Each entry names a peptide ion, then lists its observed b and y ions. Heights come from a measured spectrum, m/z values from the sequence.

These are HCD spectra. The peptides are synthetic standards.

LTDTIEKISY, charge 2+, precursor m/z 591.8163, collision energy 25
[182.081, 310] <y1>
[215.139, 630] <b2>
[269.113, 560] <y2>
[330.166, 140] <b3>
[431.214, 200] <b4>
[501.279, 70] <b9++>
[510.292, 170] <y4>
[535.274, 110] <y9++>
[544.298, 140] <b5>
[639.335, 450] <y5>
[673.340, 50] <b6>
[752.419, 310] <y6>
[801.435, 120] <b7>
[853.467, 300] <y7>
[914.519, 500] <b8>
[968.494, 1000] <y8>
[1001.551, 360] <b9>
[1069.541, 360] <y9>

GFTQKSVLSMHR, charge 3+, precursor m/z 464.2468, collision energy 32
[156.593, 30] <y2++>
[175.119, 450] <y1>
[205.097, 160] <b2>
[222.113, 30] <y3++>
[265.629, 100] <y4++>
[306.145, 40] <b3>
[312.178, 210] <y2>
[322.171, 60] <y5++>
[371.705, 20] <y6++>
[415.221, 20] <y7++>
[434.203, 20] <b4>
[443.218, 280] <y3>
[479.269, 110] <y8++>
[530.250, 1000] <y4>
[562.298, 50] <b5>
[593.822, 240] <y10++>
[643.334, 470] <y5>
[649.330, 130] <b6>
[742.403, 110] <y6>
[748.399, 100] <b7>
[829.435, 300] <y7>
[957.530, 150] <y8>

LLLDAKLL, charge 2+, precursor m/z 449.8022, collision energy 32
[132.102, 89] <y1>
[227.175, 1000] <b2>
[245.186, 122] <y2>
[336.718, 33] <y6++>
[340.259, 33] <b3>
[373.281, 289] <y3>
[444.318, 456] <y4>
[559.345, 511] <y5>
[654.419, 289] <b6>
[672.429, 900] <y6>
[767.503, 56] <b7>
[785.513, 156] <y7>

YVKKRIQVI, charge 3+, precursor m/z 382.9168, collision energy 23
[132.102, 270] <y1>
[231.170, 30] <y2>
[263.139, 40] <b2>
[442.806, 130] <y7++>
[458.790, 250] <b7++>
[492.340, 140] <y8++>
[508.324, 1000] <b8++>
[916.573, 20] <b7>

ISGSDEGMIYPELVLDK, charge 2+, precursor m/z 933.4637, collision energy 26
[147.113, 50] <y1>
[201.123, 80] <b2>
[262.140, 110] <y2>
[345.177, 30] <b4>
[375.224, 260] <y3>
[460.204, 110] <b5>
[474.292, 130] <y4>
[587.376, 60] <y5>
[589.246, 80] <b6>
[716.419, 30] <y6>
[777.308, 260] <b8>
[813.472, 830] <y7>
[833.406, 30] <y15++>
[876.922, 80] <y16++>
[890.392, 190] <b9>
[976.535, 1000] <y8>
[1053.456, 140] <b10>
[1089.619, 550] <y9>
[1220.660, 160] <y10>
[1277.681, 420] <y11>
[1392.635, 30] <b13>
[1406.724, 130] <y12>
[1491.704, 40] <b14>
[1521.750, 80] <y13>
[1608.783, 20] <y14>
[1665.804, 40] <y15>
[1752.836, 10] <y16>

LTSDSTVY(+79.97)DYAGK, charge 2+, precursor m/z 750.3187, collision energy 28
[147.113, 90] <y1>
[204.134, 170] <y2>
[215.139, 610] <b2>
[275.171, 70] <y3>
[417.198, 240] <b4>
[438.235, 280] <y4>
[693.777, 130] <y12++>
[796.291, 950] <y6>
[895.360, 700] <y7>
[996.407, 540] <y8>
[1083.439, 510] <y9>
[1198.466, 410] <y10>
[1285.498, 1000] <y11>

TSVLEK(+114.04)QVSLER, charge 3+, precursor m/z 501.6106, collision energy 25
[175.119, 160] <y1>
[189.087, 300] <b2>
[288.155, 120] <b3>
[304.162, 200] <y2>
[417.246, 140] <y3>
[487.275, 230] <y7++>
[504.278, 1000] <y4>
[543.793, 50] <b9++>
[551.796, 140] <y8++>
[603.346, 490] <y5>
[608.338, 830] <y9++>
[657.872, 850] <y10++>
[701.388, 240] <y11++>
[731.405, 190] <y6>
[900.479, 80] <b7>
[973.543, 80] <y7>
[1102.585, 80] <y8>

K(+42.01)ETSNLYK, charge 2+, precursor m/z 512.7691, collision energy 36
[147.113, 750] <y1>
[300.155, 470] <b2>
[310.176, 850] <y2>
[401.203, 250] <b3>
[423.260, 220] <y3>
[488.235, 40] <b4>
[537.303, 130] <y4>
[602.278, 140] <b5>
[624.335, 260] <y5>
[715.362, 140] <b6>
[725.383, 1000] <y6>
[854.425, 680] <y7>

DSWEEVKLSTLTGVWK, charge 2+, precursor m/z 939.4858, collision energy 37
[147.113, 410] <y1>
[203.066, 60] <b2>
[333.192, 1000] <y2>
[389.146, 280] <b3>
[432.261, 60] <y3>
[489.282, 250] <y4>
[518.188, 400] <b4>
[590.330, 220] <y5>
[647.231, 380] <b5>
[703.414, 120] <y6>
[746.299, 140] <b6>
[804.461, 110] <y7>
[891.493, 270] <y8>
[987.478, 130] <b8>
[1004.578, 290] <y9>
[1074.510, 30] <b9>
[1132.672, 200] <y10>
[1175.558, 40] <b10>
[1231.741, 90] <y11>
[1360.783, 50] <y12>
[1489.826, 40] <y13>

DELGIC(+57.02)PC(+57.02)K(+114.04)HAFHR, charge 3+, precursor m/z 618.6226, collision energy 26
[175.119, 30] <y1>
[245.077, 380] <b2>
[312.178, 10] <y2>
[358.161, 60] <b3>
[415.182, 100] <b4>
[459.246, 20] <y3>
[528.266, 20] <b5>
[530.283, 30] <y4>
[535.259, 20] <y7++>
[583.785, 300] <y8++>
[663.801, 530] <y9++>
[667.342, 30] <y5>
[720.343, 160] <y10++>
[748.854, 1000] <y11++>
[805.396, 410] <y12++>
[1166.564, 40] <y8>

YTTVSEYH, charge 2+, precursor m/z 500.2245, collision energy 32
[156.077, 1000] <y1>
[265.118, 250] <b2>
[319.140, 680] <y2>
[448.183, 130] <y3>
[535.215, 670] <y4>
[552.266, 60] <b5>
[634.283, 290] <y5>
[735.331, 650] <y6>
[836.378, 220] <y7>

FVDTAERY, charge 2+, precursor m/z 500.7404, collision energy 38
[182.081, 20] <y1>
[247.144, 80] <b2>
[338.182, 100] <y2>
[362.171, 20] <b3>
[467.225, 60] <y3>
[538.262, 120] <y4>
[639.310, 500] <y5>
[754.337, 1000] <y6>
[853.405, 180] <y7>